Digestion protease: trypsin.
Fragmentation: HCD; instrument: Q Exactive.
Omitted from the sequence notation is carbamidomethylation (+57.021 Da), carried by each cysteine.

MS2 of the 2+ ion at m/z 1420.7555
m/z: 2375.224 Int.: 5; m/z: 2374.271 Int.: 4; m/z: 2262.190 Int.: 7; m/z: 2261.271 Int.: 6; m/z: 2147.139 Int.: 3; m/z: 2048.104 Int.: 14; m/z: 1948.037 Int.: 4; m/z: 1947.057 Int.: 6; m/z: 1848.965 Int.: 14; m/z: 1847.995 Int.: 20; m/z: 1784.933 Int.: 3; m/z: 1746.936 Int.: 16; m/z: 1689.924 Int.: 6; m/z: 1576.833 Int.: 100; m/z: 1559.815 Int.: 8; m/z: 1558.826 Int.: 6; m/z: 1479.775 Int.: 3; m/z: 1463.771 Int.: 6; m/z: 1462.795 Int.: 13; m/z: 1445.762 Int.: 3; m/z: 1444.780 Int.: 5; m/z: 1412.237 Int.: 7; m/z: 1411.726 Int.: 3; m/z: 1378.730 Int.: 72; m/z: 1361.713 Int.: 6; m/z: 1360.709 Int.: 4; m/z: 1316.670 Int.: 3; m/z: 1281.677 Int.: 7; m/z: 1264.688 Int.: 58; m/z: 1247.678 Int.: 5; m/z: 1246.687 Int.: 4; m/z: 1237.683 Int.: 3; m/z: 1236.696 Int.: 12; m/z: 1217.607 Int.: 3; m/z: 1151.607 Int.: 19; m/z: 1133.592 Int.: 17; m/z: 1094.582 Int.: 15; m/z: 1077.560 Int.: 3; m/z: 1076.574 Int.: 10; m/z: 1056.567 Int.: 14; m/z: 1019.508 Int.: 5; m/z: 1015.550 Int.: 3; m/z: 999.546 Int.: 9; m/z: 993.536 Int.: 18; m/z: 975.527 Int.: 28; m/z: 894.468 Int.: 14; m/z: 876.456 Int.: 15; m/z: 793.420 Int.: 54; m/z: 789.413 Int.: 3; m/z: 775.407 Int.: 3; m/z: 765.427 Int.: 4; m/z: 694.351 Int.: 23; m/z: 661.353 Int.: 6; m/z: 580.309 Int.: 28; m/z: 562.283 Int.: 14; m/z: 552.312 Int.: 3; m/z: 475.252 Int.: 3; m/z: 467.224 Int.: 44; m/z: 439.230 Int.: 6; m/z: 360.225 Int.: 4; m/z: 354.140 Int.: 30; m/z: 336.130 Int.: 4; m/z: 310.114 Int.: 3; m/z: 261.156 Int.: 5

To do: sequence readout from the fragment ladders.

Charge 2+ and m/z 1420.7555 put the neutral mass of the precursor at 2839.496 Da.

The y ladder begins at 19.018 (water plus a proton) and is read from the C-terminus:
y2 261.156: +242.138 = a gap that may be E + L/I, or K + N (this step gives no order)
y3 360.225: +99.069 = V
y4 475.252: +115.027 = D
y5 562.283: +87.031 = S
y6 661.353: +99.070 = V
y7 789.413: +128.060 = Q
y9 999.546: +210.133 = a gap that may be L/I + P (this step gives no order)
y10 1056.567: +57.021 = G
y12 1281.677: +225.110 = a gap that may be P + Q (this step gives no order)
y13 1378.730: +97.053 = P
y14 1479.775: +101.045 = T
y15 1576.833: +97.058 = P
y16 1689.924: +113.091 = L/I
y17 1746.936: +57.012 = G
y18 1847.995: +101.059 = T
y19 1947.057: +99.062 = V
y20 2048.104: +101.047 = T
Delta mass, final y ion to intact peptide (MH+): 792.40 = a gap (residues unknown)

We read the b series from the N-terminus, starting from a proton (1.007):
b ion 354.140: +353.133 = a gap (residues unknown)
b ion 467.224: +113.084 = L/I
b ion 580.309: +113.085 = L/I
b ion 694.351: +114.042 = N
b ion 793.420: +99.069 = V
b ion 894.468: +101.048 = T
b ion 993.536: +99.068 = V
b ion 1094.582: +101.046 = T
b ion 1151.607: +57.025 = G
b ion 1264.688: +113.081 = L/I
b ion 1462.795: +198.107 = a gap that may be P + T (this step gives no order)

Result: <gap 353.133>LLNVTVTGLPTP<gap 225.110>G<gap 210.133>QVSDV<gap 242.138>, incomplete where a mass is shown. Read L as L or I.

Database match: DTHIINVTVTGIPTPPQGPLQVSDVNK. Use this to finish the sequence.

353.133 = DTH (calculated 353.134)
225.110 = PQ (calculated 225.111)
210.133 = PL (calculated 210.137)
242.138 = NK (calculated 242.138)
The whole peptide comes to 2839.508 Da, against 2839.496 measured.

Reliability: 0.99
Identified fragments:
y2: 261.16
y3: 360.23
y4: 475.25
y5: 562.28
y6: 661.35
y7: 789.41
y9: 999.55
y10: 1056.57
y12: 1281.68
y13: 1378.73
y14: 1479.78
y15: 1576.83
y16: 1689.92
y17: 1746.94
y18: 1848.00
y19: 1947.06
y20: 2048.10
b3: 354.14
b4: 467.22
b5: 580.31
b6: 694.35
b7: 793.42
b8: 894.47
b9: 993.54
b10: 1094.58
b11: 1151.61
b12: 1264.69
b14: 1462.80
y13-18: 1360.71
y13-17: 1361.71
y15-18: 1558.83
y20-18^2: 1015.55
b3-18: 336.13
b7-18: 775.41
b8-18: 876.46
b9-18: 975.53
b10-18: 1076.57
b10-17: 1077.56
b11-18: 1133.59
b12-18: 1246.69
b14-18: 1444.78
b14-17: 1445.76
a4: 439.23
a5: 552.31
a7: 765.43
a12: 1236.70
precursor-17^2: 1412.24